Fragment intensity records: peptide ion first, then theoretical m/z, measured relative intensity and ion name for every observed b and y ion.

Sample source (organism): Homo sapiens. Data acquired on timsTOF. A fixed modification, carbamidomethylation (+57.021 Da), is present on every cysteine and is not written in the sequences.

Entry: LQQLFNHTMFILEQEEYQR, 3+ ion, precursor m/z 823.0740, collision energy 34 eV
BEGIN PEAKS
242.1499 (22) = b2
298.1454 (5) = y4²⁺
303.1775 (22) = y2
362.6667 (5) = y5²⁺
370.2085 (34) = b3
426.6960 (25) = y6²⁺
441.2350 (4) = b7²⁺
466.2408 (56) = y3
483.2926 (9) = b4
491.2173 (37) = y7²⁺
491.7589 (15) = b8²⁺
547.7593 (44) = y8²⁺
557.2791 (15) = b9²⁺
595.2834 (78) = y4
604.3013 (23) = y9²⁺
630.3610 (5) = b5
630.8134 (79) = b10²⁺
677.8355 (10) = y10²⁺
687.3553 (65) = b11²⁺
724.3260 (74) = y5
743.3558 (7) = y11²⁺
743.8974 (39) = b12²⁺
744.4039 (46) = b6
793.8796 (2) = y12²⁺
808.4187 (23) = b13²⁺
852.3846 (100) = y6
862.4091 (6) = y13²⁺
872.4480 (14) = b14²⁺
881.4628 (7) = b7
919.4305 (12) = y14²⁺
936.9693 (17) = b15²⁺
981.4272 (100) = y7
982.5105 (7) = b8
992.9647 (22) = y15²⁺
1001.4906 (6) = b16²⁺
1049.5067 (17) = y16²⁺
1083.0222 (7) = b17²⁺
1094.5112 (81) = y8
1113.5360 (39) = y17²⁺
1113.5510 (33) = b9
1147.0515 (11) = b18²⁺
1177.5653 (2) = y18²⁺
1207.5953 (11) = y9
1260.6194 (22) = b10
1354.6638 (11) = y10
1373.7035 (11) = b11
1485.7042 (2) = y11
1486.7875 (4) = b12
1586.7520 (3) = y12
1615.8301 (6) = b13
END PEAKS

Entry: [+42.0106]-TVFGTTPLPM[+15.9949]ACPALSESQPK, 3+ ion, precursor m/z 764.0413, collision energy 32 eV
BEGIN PEAKS
430.2296 (89) = y8²⁺
675.3308 (90) = y6
716.3340 (60) = y13²⁺
746.3719 (50) = b7
859.4520 (28) = y8
859.4560 (100) = b8
871.9262 (41) = y16²⁺
1103.5442 (49) = b10
END PEAKS

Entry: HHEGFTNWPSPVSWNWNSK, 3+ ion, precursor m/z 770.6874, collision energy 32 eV
BEGIN PEAKS
234.1448 (29) = y2
275.1251 (14) = b2
348.1877 (16) = y3
505.2174 (32) = b8²⁺
534.2671 (20) = y4
553.7438 (33) = b9²⁺
559.2749 (100) = y9²⁺
597.2598 (50) = b10²⁺
602.7909 (56) = y10²⁺
651.3173 (39) = y11²⁺
744.3569 (17) = y12²⁺
823.3482 (20) = b7
831.8760 (18) = b14²⁺
834.3893 (22) = y6
921.4213 (23) = y7
1009.4275 (57) = b8
1020.4897 (10) = y8
1117.5425 (18) = y9
1193.5123 (12) = b10
1204.5746 (15) = y10
1301.6273 (13) = y11
END PEAKS

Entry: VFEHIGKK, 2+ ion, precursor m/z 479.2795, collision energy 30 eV
BEGIN PEAKS
247.1441 (32) = b2
332.2292 (67) = y3
376.1867 (32) = b3
445.3133 (17) = y4
513.2456 (45) = b4
582.3722 (86) = y5
626.3297 (36) = b5
683.3511 (46) = b6
711.4148 (100) = y6
811.4461 (17) = b7
858.4832 (65) = y7
END PEAKS

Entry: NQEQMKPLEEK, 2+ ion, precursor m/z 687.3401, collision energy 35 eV
BEGIN PEAKS
276.1554 (98) = y2
372.1514 (32) = b3
405.1980 (54) = y3
500.2100 (85) = b4
518.2820 (42) = y4
615.3348 (100) = y5
631.2504 (48) = b5
743.4298 (32) = y6
759.3454 (32) = b6
874.4703 (80) = y7
969.4822 (30) = b8
1002.5289 (34) = y8
1098.5248 (17) = b9
1131.5714 (37) = y9
1227.5674 (18) = b10
END PEAKS

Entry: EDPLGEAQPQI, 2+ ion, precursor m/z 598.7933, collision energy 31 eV
BEGIN PEAKS
342.1296 (43) = b3
357.2133 (100) = y3
455.2137 (28) = b4
485.2718 (40) = y4
512.2351 (56) = b5
641.2777 (90) = b6
712.3148 (47) = b7
840.3734 (69) = b8
END PEAKS

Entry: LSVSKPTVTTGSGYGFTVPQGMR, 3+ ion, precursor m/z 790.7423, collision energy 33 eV
BEGIN PEAKS
294.6497 (38) = y5²⁺
363.1809 (36) = y3
387.2238 (13) = b4
457.2713 (12) = b9²⁺
468.2420 (29) = y8²⁺
507.7951 (28) = b10²⁺
515.3188 (12) = b5
588.2922 (100) = y5
606.7952 (11) = y11²⁺
608.3326 (42) = b13²⁺
612.3715 (9) = b6
687.3607 (16) = y6
689.8643 (22) = b14²⁺
718.3750 (30) = b15²⁺
729.3457 (34) = y14²⁺
788.4083 (25) = y7
791.9092 (23) = b16²⁺
812.4876 (27) = b8
842.4330 (22) = b17²⁺
891.9673 (15) = b18²⁺
913.5353 (23) = b9
928.4540 (19) = y18²⁺
935.4767 (12) = y8
992.4982 (11) = y9
992.5015 (31) = y19²⁺
1014.5830 (13) = b10
1071.6045 (9) = b11
1129.0677 (24) = y22²⁺
1155.5615 (7) = y10
1158.6365 (9) = b12
1212.5830 (26) = y11
1215.6580 (12) = b13
1299.6150 (30) = y12
END PEAKS

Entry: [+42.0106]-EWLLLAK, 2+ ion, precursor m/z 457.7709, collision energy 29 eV
BEGIN PEAKS
218.1499 (43) = y2
331.2340 (100) = y3
358.1397 (26) = b2
444.3181 (31) = y4
471.2238 (60) = b3
584.3079 (13) = b4
697.3920 (43) = b5
END PEAKS